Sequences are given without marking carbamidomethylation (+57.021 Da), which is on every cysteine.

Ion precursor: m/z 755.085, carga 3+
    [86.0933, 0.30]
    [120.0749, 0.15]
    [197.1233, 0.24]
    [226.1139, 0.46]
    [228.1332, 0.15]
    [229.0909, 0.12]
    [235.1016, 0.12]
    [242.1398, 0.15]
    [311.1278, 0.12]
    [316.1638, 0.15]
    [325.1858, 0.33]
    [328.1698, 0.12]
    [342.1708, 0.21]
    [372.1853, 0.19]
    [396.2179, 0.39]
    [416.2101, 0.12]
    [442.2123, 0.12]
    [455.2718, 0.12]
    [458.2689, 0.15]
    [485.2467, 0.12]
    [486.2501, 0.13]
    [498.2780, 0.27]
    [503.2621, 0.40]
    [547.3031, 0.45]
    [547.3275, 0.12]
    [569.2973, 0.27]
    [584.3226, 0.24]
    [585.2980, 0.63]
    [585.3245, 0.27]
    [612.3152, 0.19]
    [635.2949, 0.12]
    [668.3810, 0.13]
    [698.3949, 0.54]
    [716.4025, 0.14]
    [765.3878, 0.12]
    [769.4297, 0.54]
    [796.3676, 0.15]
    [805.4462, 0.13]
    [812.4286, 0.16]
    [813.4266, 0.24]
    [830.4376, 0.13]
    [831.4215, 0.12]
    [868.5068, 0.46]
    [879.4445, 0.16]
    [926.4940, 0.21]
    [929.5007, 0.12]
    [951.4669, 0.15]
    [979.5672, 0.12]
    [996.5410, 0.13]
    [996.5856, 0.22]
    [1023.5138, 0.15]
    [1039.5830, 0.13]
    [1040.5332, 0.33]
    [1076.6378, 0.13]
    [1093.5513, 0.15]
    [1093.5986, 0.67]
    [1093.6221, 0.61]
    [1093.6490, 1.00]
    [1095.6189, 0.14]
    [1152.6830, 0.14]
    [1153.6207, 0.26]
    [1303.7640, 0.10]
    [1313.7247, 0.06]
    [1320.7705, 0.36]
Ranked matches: {"QIFNVNNLNLPQVALSFGFK": "high, 90%"}
PTMs: none
Matched intensity: 38%
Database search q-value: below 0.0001
Labelled peaks: {"325.1858": "internal NLP", "372.1853": "b3-NH3", "485.2467": "b4-H2O", "498.2780": "y4", "503.2621": "b4", "547.3031": "y10++", "584.3226": "b5-H2O", "585.2980": "y5", "698.3949": "y6", "769.4297": "y7", "868.5068": "y8", "929.5007": "y17-NH3++", "996.5410": "y9", "1040.5332": "b9-NH3", "1093.5986": "y10", "1153.6207": "b10-NH3"}

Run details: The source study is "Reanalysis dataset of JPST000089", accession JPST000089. Species: Homo sapiens. Peptides were identified with three search engines combined by a search-engine-independent score at 1% false discovery rate. Runs appear to be repeated analyses of one cell line without experimental groups. Conditions of this sample: strain: TIG-120; material: dermal fibroblast cells. The peptides come from proteins digested with trypsin. Analysis was carried out on TripleTOF 5600.